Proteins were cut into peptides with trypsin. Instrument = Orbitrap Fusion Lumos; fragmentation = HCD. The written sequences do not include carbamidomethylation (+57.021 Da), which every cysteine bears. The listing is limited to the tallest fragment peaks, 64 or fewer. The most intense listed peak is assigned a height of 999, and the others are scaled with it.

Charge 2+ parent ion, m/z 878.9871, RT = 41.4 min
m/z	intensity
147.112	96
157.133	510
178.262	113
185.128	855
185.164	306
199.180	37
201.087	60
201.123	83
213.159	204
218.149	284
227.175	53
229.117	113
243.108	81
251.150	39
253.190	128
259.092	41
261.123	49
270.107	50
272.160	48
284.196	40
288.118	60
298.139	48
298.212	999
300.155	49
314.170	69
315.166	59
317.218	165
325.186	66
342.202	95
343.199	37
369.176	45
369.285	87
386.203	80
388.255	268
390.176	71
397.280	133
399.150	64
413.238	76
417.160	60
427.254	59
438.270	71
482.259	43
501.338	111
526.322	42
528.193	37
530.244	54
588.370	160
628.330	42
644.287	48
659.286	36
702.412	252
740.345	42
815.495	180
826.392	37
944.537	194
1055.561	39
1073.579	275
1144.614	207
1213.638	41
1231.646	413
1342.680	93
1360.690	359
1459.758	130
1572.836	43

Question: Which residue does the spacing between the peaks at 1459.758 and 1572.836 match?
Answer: Difference 113.078, in line with leucine or isoleucine (L/I) (residue mass 113.084).

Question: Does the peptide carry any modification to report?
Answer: No, there is none to report.

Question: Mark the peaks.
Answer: 147.11: y1, 218.15: y2, 317.22: y3, 388.26: y4, 501.34: y5, 588.37: y6, 702.41: y7, 815.50: y8, 944.54: y9, 1073.58: y10, 1144.61: y11, 1231.65: y12, 1360.69: y13, 1459.76: y14, 1572.84: y15, 185.13: b2, 298.21: b3, 397.28: b4, 526.32: b5, 1055.56: b10, 201.12: y2-NH3, 1213.64: y12-H2O, 1342.68: y13-H2O, 157.13: a2, 369.29: a4, 185.16: internal-LV-CO, 199.18: internal-IL-CO, 201.09: internal-AE, 213.16: internal-LV, 227.18: internal-IL, 229.12: internal-VE, 259.09: internal-EE, 270.11: internal-ESA-H2O, 272.16: internal-SLA, 284.20: internal-LAV, 288.12: internal-ESA, 315.17: internal-LNS, 342.20: internal-LVE, 386.20: internal-NSLA, 417.16: internal-ESAE

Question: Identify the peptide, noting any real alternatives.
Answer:
1) AILVESAEELNSLAVAK (almost certain)

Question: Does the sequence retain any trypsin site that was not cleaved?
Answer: None were missed.

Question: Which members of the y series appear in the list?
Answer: y1, y2, y3, y4, y5, y6, y7, y8, y9, y10, y11, y12, y13, y14 and y15.

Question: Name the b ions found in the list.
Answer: b2, b3, b4, b5 and b10.

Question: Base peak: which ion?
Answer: The peak at m/z 298.212 is b3: the first 3 residues (AIL), charge 1+.